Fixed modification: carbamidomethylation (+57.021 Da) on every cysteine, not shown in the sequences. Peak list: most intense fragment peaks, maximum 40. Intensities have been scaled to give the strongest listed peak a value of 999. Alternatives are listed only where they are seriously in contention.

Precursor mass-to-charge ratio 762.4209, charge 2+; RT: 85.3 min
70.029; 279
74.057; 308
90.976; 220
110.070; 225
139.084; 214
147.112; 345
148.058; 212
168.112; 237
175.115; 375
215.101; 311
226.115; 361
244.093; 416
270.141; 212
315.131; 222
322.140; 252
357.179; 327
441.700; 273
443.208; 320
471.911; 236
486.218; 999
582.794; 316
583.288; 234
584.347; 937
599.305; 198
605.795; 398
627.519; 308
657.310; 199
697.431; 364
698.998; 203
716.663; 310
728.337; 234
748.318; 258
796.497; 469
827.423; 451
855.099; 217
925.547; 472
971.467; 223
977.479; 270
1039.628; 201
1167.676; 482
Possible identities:
1. DQIEIEVLPQALR: 0.90
Calculated monoisotopic mass: 1522.8355 Da | Error: -5.4 ppm | From protein: Uncharacterized protein (HFX_1680, I3R576) | Protein's organism: Haloferax mediterranei | Observed mass: 1522.827 Da | Order taken from the database: D1-Q2, P9-R13
Matched peaks: 244.093 b2, 357.179 b3, 486.218 b4, 584.347 y5, 599.305 b5, 697.431 y6, 728.337 b6, 796.497 y7, 827.423 b7, 925.547 y8, 1167.676 y10

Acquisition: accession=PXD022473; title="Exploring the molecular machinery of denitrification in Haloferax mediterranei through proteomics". Sample: Haloferax mediterranei ATCC 33500. Sample details: strain: R-4 (ATCC 33500); material: membrane fraction (detergent micelles); genotype: wild type; treatment: anaerobic with 50 mM nitrate (denitrifying); time: 6 days anaerobic incubation; medium: 20% salt water with 0.5% yeast extract; extract: Triton X-100 solubilised membrane proteins; method: reversed-phase peptide LC, positive ESI QTOF, Auto MS/MS. Enzyme: trypsin. Dissociation method: CID.